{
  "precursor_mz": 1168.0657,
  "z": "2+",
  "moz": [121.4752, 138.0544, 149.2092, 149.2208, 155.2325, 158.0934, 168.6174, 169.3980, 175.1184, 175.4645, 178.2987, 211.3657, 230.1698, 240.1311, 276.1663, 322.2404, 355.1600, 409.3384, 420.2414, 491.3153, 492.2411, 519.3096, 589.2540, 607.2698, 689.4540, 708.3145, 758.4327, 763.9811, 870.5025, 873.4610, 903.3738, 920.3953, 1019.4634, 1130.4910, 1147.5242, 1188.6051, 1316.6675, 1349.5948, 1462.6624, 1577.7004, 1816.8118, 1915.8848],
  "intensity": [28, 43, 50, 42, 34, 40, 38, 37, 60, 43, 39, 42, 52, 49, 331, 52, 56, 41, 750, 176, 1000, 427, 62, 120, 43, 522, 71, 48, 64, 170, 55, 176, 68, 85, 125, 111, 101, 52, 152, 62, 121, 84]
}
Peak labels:
y1 +R 175.12
y2 +T 276.17
y4 +SE 492.24
y5 +D 607.27
y6 +T 708.31
y8 +PD 920.40
y9 +V 1019.46
y10 +Q 1147.52
y12 +SD 1349.59
y13 +L 1462.66
y14 +D 1577.70
y17 +PAA 1816.81
y18 +V 1915.88
b1 +[+304.2071]-D 420.24
b2 +V 519.31
b5 +PAA 758.43
b6 +D 873.46
b9 +LSD 1188.61
b10 +Q 1316.67
y1-NH3 158.09
y5-H2O 589.25
y8-NH3 903.37
y10-NH3 1130.49
a2 491.32
internal-PAAD 355.16
Leading candidate: [+304.2071]-DVPAADLSDQVPDTDSETR [confident, 99%]
Molecular formula: C90[13C]7H156N24[15N]2O40
Theoretical neutral mass: 2334.1148 Da
Precursor mass error: +0.9 ppm
Matched intensity: 87%
Bond coverage: 13 of 18
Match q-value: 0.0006
Order not shown by the fragments: P3-A5, S8-D9, P12-D13, S16-E17

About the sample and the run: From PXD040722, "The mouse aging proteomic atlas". The sample material stems from Mus musculus. Conditions of this sample: strain: C57BL/6J; genotype: wild type; mixed in run: ages 6, 15, 24 and 30 months. Protein digestion was performed with trypsin. Acquisition was done on Orbitrap Fusion Lumos.